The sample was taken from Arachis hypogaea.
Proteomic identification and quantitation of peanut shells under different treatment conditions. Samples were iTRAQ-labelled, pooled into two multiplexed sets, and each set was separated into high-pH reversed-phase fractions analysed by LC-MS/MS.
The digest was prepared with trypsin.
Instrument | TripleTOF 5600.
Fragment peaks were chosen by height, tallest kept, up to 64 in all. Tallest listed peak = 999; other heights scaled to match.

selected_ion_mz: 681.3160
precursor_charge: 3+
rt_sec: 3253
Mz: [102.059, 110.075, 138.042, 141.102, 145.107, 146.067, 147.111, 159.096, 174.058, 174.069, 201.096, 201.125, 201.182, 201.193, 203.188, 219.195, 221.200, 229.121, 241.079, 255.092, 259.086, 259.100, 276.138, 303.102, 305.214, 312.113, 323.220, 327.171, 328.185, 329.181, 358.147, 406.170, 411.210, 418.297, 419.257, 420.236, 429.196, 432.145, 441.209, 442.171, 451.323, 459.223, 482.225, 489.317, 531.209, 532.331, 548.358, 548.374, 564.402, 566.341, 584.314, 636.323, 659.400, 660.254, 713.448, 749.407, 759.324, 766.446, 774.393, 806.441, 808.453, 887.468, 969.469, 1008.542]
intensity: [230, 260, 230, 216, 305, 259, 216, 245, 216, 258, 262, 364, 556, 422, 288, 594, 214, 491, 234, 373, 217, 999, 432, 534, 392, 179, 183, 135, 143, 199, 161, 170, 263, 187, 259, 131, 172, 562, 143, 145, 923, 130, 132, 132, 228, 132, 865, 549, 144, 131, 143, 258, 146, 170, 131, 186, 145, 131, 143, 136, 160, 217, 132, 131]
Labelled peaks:
  451.32 y1
  432.15 b3
  548.37 y2
  303.10 b2
  305.21 whole tag
  531.21 b4
  174.06 b1
  660.25 b5
  358.15 MEP internal
  808.45 y4
  659.40 y3-H2O
  759.32 b6
  328.19 VEV internal
  1008.54 y6
Call: [Acetyl]-MEEVEVFQEAMEPK[iTRAQ8plex]
Assignment confidence: very high
Alternative assignments: nothing close
Modified residues: acetylation on the N-terminus and an iTRAQ 8-plex tag on K14
Chemical formula: C82[13C]7H140N19[15N]O30S2
Calculated monoisotopic mass: 2040.9691 Da
Mass error: -21.0 ppm
Backbone bonds with an ion: 10 of 13
Precursor neutral mass: 2040.926 Da